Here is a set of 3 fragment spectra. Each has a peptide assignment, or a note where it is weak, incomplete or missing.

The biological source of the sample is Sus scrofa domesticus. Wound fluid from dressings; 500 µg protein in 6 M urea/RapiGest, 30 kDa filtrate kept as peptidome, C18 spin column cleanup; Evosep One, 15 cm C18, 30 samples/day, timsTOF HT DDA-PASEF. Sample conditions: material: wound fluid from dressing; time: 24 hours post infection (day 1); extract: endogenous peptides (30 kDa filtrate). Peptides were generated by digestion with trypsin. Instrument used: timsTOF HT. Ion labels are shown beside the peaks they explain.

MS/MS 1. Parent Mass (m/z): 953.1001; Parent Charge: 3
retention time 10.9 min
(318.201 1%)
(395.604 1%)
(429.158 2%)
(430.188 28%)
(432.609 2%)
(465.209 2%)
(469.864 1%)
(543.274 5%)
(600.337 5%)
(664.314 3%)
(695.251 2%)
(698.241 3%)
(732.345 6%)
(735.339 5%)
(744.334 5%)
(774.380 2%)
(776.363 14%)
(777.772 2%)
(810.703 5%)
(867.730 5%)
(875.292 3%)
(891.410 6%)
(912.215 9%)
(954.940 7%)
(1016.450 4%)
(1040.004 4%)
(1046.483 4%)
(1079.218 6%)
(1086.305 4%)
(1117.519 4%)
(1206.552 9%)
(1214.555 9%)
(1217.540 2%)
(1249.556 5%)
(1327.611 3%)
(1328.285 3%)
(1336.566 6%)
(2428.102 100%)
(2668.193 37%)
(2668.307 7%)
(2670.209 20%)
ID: no confident match

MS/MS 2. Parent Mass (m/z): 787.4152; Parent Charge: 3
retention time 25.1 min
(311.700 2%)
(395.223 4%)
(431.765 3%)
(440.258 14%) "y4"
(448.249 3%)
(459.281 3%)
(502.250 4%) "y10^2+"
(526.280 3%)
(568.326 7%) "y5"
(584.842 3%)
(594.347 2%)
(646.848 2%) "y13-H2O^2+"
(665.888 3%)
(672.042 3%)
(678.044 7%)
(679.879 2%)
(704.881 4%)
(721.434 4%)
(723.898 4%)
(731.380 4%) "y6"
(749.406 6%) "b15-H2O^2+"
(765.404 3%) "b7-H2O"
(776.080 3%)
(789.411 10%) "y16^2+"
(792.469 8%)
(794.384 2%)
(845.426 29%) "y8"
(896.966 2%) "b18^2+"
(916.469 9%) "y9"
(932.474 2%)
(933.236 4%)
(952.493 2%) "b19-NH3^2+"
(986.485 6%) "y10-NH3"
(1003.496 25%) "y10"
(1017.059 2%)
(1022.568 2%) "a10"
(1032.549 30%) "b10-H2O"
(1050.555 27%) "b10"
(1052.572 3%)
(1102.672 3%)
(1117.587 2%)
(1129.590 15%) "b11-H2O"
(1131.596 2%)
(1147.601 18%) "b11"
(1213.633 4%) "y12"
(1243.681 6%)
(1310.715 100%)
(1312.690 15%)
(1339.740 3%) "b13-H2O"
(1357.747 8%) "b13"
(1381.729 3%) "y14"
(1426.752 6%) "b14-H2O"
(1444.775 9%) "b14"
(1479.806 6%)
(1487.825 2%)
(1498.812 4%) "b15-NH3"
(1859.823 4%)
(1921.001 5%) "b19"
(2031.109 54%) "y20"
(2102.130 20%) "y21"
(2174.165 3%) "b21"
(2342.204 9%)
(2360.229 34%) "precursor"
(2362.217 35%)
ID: EEAPSLRPVAPPISAGGYQPRPA (secure)
Modified residues: none | Precursor error: -2.0 ppm | Share of listed intensity explained: 59% | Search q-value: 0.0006 | Termini: one end was not made by the enzyme

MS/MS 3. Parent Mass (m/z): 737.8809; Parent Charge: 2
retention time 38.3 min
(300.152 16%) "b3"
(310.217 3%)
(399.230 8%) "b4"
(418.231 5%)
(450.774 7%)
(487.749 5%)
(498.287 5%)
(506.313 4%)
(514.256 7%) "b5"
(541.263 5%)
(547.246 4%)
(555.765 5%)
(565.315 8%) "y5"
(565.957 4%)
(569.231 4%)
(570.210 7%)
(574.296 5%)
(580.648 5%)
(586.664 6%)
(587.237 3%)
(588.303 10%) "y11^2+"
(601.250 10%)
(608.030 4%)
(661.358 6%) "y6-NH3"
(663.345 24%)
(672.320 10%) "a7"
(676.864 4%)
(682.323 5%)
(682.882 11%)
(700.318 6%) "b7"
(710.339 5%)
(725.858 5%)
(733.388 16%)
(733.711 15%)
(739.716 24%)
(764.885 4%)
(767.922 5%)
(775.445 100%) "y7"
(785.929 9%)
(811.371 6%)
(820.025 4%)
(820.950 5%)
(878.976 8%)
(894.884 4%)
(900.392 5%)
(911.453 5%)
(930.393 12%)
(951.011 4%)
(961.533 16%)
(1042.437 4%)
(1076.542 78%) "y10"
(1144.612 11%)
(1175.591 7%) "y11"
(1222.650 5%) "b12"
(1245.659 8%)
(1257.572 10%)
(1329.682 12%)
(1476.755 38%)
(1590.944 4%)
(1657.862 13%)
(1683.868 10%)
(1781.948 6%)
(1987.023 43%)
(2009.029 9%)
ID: DIAVDGEPLGRVSF (favoured)